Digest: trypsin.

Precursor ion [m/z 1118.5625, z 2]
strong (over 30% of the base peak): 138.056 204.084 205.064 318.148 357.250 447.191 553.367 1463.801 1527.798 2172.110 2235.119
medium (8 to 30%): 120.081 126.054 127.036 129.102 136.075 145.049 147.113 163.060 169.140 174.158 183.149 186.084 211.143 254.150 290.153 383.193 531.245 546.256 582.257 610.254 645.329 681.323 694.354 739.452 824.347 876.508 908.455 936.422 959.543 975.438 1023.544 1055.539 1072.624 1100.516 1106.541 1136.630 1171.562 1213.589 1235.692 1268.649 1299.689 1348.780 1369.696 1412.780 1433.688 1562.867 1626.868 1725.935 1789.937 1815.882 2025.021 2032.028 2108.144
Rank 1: M(+15.99)GLEYVDLYLM(+15.99)HWPVPLK
Probability: 0.99
PTMs: oxidation on M1 and oxidation on M11; Molecular formula: C106H158N22O27S2; Monoisotopic mass: 2235.1108 Da; Mass error: -0.2 ppm; Bonds covered: 14 of 17; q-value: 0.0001; Observed mass: 2235.110 Da; Residues the ladder does not order: M1-G2, P14-V15, P16-L17
Labelled peaks: 129.102 (y1-H2O) | 136.075 (imm Y) | 147.113 (y1) | 183.149 (int. PL-CO) | 205.064 (b2) | 211.143 (int. PL) | 254.150 (b3-CH4SO) | 290.153 (a3) | 318.148 (b3) | 357.250 (y3) | 383.193 (b4-CH4SO) | 447.191 (b4) | 546.256 (b5-CH4SO) | 553.367 (y5) | 582.257 (a5) | 610.254 (b5) | 739.452 (y6) | 824.347 (b7) | 876.508 (y7) | 959.543 (y8-CH4SO) | 1023.544 (y8) | 1072.624 (y9-CH4SO) | 1136.630 (y9) | 1213.589 (b10) | 1235.692 (y10-CH4SO) | 1299.689 (y10) | 1348.780 (y11-CH4SO) | 1412.780 (y11) | 1463.801 (y12-CH4SO) | 1527.798 (y12) | 1562.867 (y13-CH4SO) | 1626.868 (y13) | 1725.935 (y14-CH4SO) | 1789.937 (y14) | 1815.882 (b15-CH4SO)